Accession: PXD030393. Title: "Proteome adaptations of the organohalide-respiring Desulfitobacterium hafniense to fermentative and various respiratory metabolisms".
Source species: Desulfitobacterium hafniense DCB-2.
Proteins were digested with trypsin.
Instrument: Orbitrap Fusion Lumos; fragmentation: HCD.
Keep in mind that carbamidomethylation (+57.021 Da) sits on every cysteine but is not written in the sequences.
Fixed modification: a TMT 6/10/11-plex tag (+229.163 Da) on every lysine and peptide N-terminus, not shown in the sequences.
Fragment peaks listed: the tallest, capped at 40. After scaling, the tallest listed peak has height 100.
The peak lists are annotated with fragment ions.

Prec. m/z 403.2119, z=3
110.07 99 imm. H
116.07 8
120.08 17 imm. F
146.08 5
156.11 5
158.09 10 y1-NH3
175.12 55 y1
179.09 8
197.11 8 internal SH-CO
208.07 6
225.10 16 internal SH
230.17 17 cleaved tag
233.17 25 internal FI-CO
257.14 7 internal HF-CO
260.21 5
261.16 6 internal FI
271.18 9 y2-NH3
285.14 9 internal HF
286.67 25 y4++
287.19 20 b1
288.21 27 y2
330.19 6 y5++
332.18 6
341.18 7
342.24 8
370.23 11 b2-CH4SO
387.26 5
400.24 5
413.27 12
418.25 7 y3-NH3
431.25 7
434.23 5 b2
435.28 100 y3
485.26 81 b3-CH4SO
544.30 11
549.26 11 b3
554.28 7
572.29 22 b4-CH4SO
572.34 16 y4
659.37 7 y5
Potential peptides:
1. GM(ox)DSHFIR (prob. 99%)
Modifications: oxidation on M2
Theoretical neutral mass: 1206.6018 Da
Mass error: +10.0 ppm
Explained intensity: 86%
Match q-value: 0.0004
Source protein: Chemotaxis protein CheW (Dhaf_4154, B8FTS0)
Residues: 112-119
Taxon: Desulfitobacterium hafniense
Observed mass: 1206.614 Da
Residues whose order the peaks leave open: none